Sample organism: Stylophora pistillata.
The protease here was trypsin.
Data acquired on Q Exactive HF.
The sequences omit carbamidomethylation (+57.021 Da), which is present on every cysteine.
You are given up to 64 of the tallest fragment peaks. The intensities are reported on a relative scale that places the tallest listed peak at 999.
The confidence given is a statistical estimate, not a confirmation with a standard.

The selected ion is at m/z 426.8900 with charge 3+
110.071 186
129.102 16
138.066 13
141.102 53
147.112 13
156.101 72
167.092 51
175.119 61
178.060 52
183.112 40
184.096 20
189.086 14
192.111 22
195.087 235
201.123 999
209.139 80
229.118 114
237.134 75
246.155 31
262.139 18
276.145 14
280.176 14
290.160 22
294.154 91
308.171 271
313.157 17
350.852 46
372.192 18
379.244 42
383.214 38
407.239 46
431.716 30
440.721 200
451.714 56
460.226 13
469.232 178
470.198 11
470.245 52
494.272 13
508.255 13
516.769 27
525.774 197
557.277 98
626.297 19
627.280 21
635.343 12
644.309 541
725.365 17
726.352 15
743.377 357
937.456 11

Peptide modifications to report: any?
No modification to report.

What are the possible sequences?
DILGHVSSSHAR [99%]

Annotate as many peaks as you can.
{"y1 +R": 175.119, "y2 +A": 246.155, "y3 +H": 383.214, "y3 2+": 192.111, "y4 +S": 470.245, "y5 +S": 557.277, "y6 +S": 644.309, "y7 +V": 743.377, "y7 2+": 372.192, "y8 2+ +H": 440.721, "y9 +G": 937.456, "y9 2+": 469.232, "y9 3+": 313.157, "y10 2+ +L": 525.774, "y10 3+": 350.852, "b2 +DI": 229.118, "b6": 635.343, "y6-H2O": 626.297, "y6-NH3": 627.280, "y7-H2O": 725.365, "y7-NH3": 726.352, "y8-H2O 2+": 431.716, "y9-H2O 2+": 460.226, "y10-H2O 2+": 516.769, "a2": 201.123, "internal GH-CO": 167.092, "internal GH": 195.087, "internal HV-CO": 209.139, "internal HV": 237.134, "internal GHV": 294.154, "internal LGH": 308.171, "internal LGHV": 407.239, "Imm-H": 110.071}